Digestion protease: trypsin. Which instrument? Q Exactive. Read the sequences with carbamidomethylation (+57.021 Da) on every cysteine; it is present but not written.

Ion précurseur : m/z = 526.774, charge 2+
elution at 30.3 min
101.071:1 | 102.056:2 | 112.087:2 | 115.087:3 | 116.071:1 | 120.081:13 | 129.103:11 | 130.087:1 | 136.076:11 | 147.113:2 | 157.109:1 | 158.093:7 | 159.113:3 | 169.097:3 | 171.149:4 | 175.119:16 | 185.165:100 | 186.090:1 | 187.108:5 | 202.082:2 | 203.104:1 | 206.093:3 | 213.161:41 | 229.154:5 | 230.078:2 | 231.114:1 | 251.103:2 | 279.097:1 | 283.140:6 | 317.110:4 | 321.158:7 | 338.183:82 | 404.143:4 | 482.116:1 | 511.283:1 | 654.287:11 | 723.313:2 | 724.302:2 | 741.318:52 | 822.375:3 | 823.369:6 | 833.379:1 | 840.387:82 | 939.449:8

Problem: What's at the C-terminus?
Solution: Arginine, written R.

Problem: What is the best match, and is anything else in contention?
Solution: LVVSSNDYR, 99%

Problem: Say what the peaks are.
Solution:
immonium R-NH3: 112.087
immonium Y: 136.076
y1-H2O: 157.109
y1-NH3: 158.093
int. VS-CO: 159.113
int. VS-H2O: 169.097
y1: 175.119
a2: 185.165
int. VS: 187.108
int. SN: 202.082
b2: 213.161
int. ND: 230.078
int. DY-CO: 251.103
int. DY: 279.097
int. SND: 317.110
y2-NH3: 321.158
y2: 338.183
int. SSND: 404.143
y5: 654.287
y6-H2O: 723.313
y6: 741.318
y7-H2O: 822.375
y7: 840.387
y8: 939.449